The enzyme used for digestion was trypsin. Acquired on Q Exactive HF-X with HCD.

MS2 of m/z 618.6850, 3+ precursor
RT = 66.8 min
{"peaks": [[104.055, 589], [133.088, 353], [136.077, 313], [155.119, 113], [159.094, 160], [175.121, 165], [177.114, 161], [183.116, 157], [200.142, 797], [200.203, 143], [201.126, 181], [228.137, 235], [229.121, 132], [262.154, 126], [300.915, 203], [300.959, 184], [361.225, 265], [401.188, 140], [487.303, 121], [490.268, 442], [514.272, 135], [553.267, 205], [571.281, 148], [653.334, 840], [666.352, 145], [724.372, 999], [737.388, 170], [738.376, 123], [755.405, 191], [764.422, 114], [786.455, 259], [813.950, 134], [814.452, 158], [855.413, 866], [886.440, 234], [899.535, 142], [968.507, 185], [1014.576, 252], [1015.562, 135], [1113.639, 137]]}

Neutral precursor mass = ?
The m/z less the proton mass (1.00728), all multiplied by 3, is 1853.033 Da.

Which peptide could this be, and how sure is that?
NIVDWLVDLGIEPSKR (99%)

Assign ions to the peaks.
{"175.12": "y1", "487.30": "y4", "786.46": "y7", "899.54": "y8", "1014.58": "y9", "1113.64": "y10", "764.42": "y13^2", "813.95": "y14^2", "228.14": "b2", "755.41": "y13-H2O^2", "724.37": "b6-NH3", "200.14": "a2", "401.19": "int(VDW)", "514.27": "int(IVDW)", "159.09": "imm. W", "814.45": "y14^2 isotope"}
Probable second peptide in the scan: EVVNEIAMLMAYEVSR/3 at m/z 618.65, with b2 229.12, y2 262.15, y3 361.23, y4 490.27, b5 571.28, y5 653.33, y7 855.41, b8 886.44